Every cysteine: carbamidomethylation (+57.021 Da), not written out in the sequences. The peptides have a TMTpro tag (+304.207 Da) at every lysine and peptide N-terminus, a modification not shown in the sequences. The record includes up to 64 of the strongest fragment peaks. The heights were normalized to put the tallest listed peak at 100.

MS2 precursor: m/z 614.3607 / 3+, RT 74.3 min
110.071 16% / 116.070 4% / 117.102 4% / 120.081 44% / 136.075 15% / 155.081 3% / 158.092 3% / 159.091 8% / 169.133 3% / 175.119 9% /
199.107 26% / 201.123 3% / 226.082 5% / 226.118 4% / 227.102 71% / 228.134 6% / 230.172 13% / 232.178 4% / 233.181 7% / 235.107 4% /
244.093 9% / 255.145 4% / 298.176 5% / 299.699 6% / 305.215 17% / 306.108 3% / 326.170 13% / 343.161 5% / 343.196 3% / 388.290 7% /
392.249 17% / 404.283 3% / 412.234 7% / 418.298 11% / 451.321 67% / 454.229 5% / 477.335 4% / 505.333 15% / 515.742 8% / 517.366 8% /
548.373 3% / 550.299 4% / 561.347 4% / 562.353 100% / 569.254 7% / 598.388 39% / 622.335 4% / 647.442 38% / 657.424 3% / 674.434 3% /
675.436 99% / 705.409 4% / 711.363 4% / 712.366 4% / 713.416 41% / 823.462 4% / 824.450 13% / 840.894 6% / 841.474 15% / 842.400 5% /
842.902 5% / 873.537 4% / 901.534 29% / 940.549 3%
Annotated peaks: 120.081 -> immonium F; 199.107 -> internal PE-CO; 227.102 -> internal PE; 228.134 -> internal VQ; 244.093 -> internal QD; 299.699 -> y2²⁺; 305.215 -> cleaved tag; 326.170 -> internal PEV; 343.161 -> internal VQD; 392.249 -> b1; 412.234 -> y4-H2O²⁺; 451.321 -> y1; 454.229 -> internal PEVQ; 477.335 -> a2; 505.333 -> b2; 562.353 -> b3; 569.254 -> internal PEVQD; 598.388 -> y2; 647.442 -> a4; 657.424 -> b4-H2O; 675.436 -> b4; 713.416 -> y3; 823.462 -> y4-H2O; 824.450 -> y4-NH3; 841.474 -> y4; 873.537 -> a6; 901.534 -> b6; 940.549 -> y5
Proposed sequence: SIGIPEVQDFK
Reliability: near certain
Runners-up: none
Mods: only the fixed ones
Formula: C72[13C]14H139N15[15N]4O24
Calculated mass: 1840.0591 Da
Mass error: +0.6 ppm
Share of listed intensity explained: 78%
Backbone bonds with an ion: 9 of 10
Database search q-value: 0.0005
Protein match: Microtubule-actin cross-linking factor 1, isoforms 6/7 (MACF1, O94854)
Protein positions: 200-210
Observed mass: 1840.060 Da
Residues the ladder does not order: P5-E6

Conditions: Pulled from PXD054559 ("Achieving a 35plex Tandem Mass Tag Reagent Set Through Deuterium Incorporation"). Organism(s): Homo sapiens. Recorded for this sample: material: cells. enzyme=trypsin. Acquired with HCD fragmentation.